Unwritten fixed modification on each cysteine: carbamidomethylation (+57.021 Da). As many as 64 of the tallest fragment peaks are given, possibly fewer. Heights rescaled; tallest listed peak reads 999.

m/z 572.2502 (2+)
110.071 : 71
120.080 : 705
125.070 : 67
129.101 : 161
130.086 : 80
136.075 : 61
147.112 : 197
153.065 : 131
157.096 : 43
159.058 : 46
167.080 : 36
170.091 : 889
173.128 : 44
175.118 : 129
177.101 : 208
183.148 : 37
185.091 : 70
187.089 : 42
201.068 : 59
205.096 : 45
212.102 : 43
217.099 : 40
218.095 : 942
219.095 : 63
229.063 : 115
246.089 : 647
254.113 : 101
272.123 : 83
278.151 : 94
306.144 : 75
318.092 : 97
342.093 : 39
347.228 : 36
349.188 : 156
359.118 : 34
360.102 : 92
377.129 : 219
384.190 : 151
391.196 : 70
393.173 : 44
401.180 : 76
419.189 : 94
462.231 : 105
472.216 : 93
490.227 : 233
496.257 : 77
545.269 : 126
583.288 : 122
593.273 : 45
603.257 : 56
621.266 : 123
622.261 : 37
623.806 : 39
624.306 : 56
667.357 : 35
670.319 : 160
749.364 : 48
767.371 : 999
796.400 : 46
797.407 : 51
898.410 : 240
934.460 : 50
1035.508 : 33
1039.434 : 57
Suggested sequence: NMMPSSFAMK (prob. 99%)
Modified residues: none
Formula: C48H78N12O14S3
Theoretical neutral mass: 1142.4923 Da
Error: -5.6 ppm
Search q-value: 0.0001
From protein: Ribosome quality control complex subunit NEMF (NEMF, O60524)
Observed mass: 1142.486 Da
Order taken from the database: N1-M2
Assignments:
767.37: y7
218.10: a2
120.08: imm F
246.09: b2
898.41: y8
490.23: PSSFA internal
377.13: b3
147.11: y1
129.10: y1-H2O
670.32: y6
349.19: y3
384.19: y7(2+)
621.27: PSSFAM internal
583.29: y5
229.06: b2-NH3
254.11: PSS-H2O internal
278.15: y2
419.19: PSSF internal
360.10: b3-NH3
272.12: PSS internal
130.09: y1-NH3
496.26: y4
306.14: SFA internal
185.09: PS internal
749.36: y7-H2O
393.17: SSFA internal
157.10: PS-CO internal
167.08: PS-H2O internal
359.12: b3-H2O

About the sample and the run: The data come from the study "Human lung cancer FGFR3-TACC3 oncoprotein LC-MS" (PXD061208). Sampled organism(s): Homo sapiens. Experimental condition: strain: A549; material: cell lysate immunoprecipitate; extract: anti-FLAG immunoprecipitation. enzyme=trypsin. Peptides were fragmented with HCD and the spectra were recorded on Orbitrap Exploris 480.